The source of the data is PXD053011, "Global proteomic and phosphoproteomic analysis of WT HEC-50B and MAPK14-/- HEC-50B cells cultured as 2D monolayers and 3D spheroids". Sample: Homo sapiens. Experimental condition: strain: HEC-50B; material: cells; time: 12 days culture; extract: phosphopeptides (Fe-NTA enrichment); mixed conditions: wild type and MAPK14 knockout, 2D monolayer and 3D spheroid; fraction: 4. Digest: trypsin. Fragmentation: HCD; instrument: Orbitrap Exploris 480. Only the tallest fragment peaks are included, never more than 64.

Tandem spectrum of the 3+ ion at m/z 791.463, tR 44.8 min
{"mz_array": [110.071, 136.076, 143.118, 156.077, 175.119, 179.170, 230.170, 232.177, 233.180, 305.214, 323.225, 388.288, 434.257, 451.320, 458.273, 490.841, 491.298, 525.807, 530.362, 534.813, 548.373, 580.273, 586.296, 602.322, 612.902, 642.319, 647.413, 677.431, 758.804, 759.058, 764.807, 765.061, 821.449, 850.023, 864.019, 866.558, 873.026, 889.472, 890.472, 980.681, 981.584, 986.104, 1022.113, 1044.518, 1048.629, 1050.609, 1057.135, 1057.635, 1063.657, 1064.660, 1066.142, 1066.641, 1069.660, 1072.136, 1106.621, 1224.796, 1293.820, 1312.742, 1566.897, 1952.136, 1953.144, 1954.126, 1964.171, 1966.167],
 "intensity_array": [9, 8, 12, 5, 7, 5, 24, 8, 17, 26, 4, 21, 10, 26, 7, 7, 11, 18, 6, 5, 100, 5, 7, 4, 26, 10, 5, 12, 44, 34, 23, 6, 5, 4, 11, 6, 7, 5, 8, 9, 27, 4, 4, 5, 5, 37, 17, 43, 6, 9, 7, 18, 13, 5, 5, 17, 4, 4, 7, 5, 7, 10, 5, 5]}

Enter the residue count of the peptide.
Peptide length = 9 residues.

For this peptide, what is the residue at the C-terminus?
K, lysine.

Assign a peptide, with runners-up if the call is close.
(tmtpro)-EK(tmtpro)DS(ph)PFK(tmtpro)PK(tmtpro), probability 99%

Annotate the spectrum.
305.214 whole tag; 434.257 b(1); 451.320 y(1); 490.841 y(3)^2; 491.298 b(3)^2; 525.807 b(4)-H3PO4^2; 530.362 y(2)-H2O; 548.373 y(2); 612.902 y(5)^2; 647.413 y(6)-H3PO4^2; 677.431 internal PFK(tmtpro); 758.804 parent-H3PO4^3; 864.019 b(7)-H3PO4^2; 866.558 b(2); 980.681 y(3); 981.584 b(3); 1050.609 b(4)-H3PO4; 1224.796 y(5); 1293.820 y(6)-H3PO4

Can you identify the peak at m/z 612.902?
For m/z 612.902, the assignment is y(5)^2: the last 5 residues (PFKPK), charge 2+.

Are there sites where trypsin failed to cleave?
Missed cleavages: 1; C-terminal to K2.